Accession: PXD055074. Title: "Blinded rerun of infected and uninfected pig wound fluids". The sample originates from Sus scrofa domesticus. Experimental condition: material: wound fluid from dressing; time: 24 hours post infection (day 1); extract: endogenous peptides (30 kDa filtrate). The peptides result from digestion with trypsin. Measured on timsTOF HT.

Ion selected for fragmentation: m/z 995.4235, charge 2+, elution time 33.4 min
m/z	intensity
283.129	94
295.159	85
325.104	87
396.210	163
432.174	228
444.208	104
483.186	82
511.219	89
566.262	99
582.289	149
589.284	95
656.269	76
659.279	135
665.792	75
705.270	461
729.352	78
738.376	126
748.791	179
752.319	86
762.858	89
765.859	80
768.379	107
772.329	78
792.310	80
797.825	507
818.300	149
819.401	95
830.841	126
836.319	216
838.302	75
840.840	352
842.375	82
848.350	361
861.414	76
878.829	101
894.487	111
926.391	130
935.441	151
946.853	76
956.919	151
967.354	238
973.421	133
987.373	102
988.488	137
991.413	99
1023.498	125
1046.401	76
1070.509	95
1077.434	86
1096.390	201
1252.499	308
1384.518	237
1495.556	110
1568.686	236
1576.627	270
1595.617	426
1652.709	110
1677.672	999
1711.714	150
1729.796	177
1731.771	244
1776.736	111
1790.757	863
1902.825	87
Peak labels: y3 396.21, y6 738.38, y9 1023.50, y18 1902.83, b5 432.17, b8 705.27, b9 836.32, b10 967.35, b11 1096.39, b13 1252.50, b15 1495.56, b9-18 818.30, b16-18 1576.63, b17-18 1677.67, b18-18 1790.76, int(DQVT) 444.21
Best match: SASGESGEMMEGVDQVTLY, probability 99%
Mods: none; Elemental formula: C81H128N20O34S2; Calculated monoisotopic mass: 1988.8343 Da; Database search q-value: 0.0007; Order not shown by the fragments: A2-E5, S6-E8, G12-V13, D14-Q15, T17-Y19